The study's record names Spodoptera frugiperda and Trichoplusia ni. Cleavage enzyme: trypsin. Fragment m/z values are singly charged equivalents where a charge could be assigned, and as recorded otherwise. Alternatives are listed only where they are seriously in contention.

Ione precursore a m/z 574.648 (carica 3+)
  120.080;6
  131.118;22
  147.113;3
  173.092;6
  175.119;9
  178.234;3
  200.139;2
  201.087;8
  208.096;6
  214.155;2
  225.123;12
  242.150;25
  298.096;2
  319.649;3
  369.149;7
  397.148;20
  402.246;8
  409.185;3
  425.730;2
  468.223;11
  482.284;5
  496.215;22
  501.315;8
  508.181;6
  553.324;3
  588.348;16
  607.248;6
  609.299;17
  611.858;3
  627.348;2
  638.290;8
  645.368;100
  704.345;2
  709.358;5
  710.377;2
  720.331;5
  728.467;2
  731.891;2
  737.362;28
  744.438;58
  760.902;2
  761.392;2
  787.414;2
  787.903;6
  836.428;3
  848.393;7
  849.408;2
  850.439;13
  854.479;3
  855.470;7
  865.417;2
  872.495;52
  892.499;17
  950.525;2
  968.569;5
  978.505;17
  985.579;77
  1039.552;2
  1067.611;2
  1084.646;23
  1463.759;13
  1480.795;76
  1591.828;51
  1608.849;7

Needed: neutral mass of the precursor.
Subtract 1.00728 from the m/z and multiply the result by 3: 1720.922 Da.

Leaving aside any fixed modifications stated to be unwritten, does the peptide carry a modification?
No, there is none to report.

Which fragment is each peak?
mz,ion
175.119,y1
214.155,a2
225.123,b2-NH3
242.150,b2
319.649,b6(2+)
397.148,internal SGDH
402.246,y3
409.185,internal GDHV
425.730,b8(2+)
501.315,y4
588.348,y5
638.290,b6
645.368,y6
709.358,b14-NH3(2+)
720.331,b7-NH3
731.891,y14-H2O(2+)
737.362,b7
744.438,y7
850.439,b8
854.479,y8-H2O
855.470,y8-NH3
872.495,y8
978.505,b9
985.579,y9
1084.646,y10
1463.759,y14-NH3
1480.795,y14
1591.828,y15-NH3
1608.849,y15

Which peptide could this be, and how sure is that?
LQSGDHVLQVGSVNLR [confident, 99%]

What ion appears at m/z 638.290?
m/z 638.290: b6, the first 6 residues (LQSGDH), charge 1+.